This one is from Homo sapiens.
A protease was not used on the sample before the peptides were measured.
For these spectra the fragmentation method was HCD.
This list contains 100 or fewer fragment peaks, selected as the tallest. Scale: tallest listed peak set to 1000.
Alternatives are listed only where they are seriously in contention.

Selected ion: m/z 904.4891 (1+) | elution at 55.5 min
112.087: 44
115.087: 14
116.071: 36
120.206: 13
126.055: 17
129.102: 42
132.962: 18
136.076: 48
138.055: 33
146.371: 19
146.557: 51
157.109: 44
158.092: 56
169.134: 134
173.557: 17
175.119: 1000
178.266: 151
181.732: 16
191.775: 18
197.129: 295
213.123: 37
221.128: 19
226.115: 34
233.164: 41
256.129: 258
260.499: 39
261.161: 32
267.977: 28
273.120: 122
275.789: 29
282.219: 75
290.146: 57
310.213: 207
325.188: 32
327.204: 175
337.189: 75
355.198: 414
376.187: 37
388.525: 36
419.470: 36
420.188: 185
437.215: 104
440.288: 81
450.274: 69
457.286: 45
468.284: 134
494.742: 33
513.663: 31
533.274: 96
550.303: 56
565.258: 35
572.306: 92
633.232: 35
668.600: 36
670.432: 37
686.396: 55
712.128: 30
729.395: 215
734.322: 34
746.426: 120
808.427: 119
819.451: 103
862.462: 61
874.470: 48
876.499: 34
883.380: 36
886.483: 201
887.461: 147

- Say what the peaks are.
  imm(R-NH3) at 112.087, y1-H2O at 157.109, internal PV-CO at 169.134, y1 at 175.119, internal PV at 197.129, internal IF-CO at 233.164, b3 at 256.129, internal IF at 261.161, y2 at 290.146, internal PVI at 310.213, a4 at 327.204, b4-H2O at 337.189, b4 at 355.198, internal IFD at 376.187, y3 at 437.215, a5 at 440.288, b5-H2O at 450.274, b5 at 468.284, y4-NH3 at 533.274, y4 at 550.303, internal PVIFD at 572.306, y6-NH3 at 729.395, y6 at 746.426, p-H2O at 886.483, p-NH3 at 887.461

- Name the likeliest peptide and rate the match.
  SAPVIFDR (near certain)

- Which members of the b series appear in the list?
  b3, b4 and b5.

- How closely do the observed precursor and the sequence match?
  Calc. m/z 904.4887, error +0.4 ppm.

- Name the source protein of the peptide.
  Sorting nexin-2 (SNX2, O60749), residues 119 to 126.

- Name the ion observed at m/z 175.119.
  The peak at m/z 175.119 comes from y1, that is, the last residue (R), charge 1+.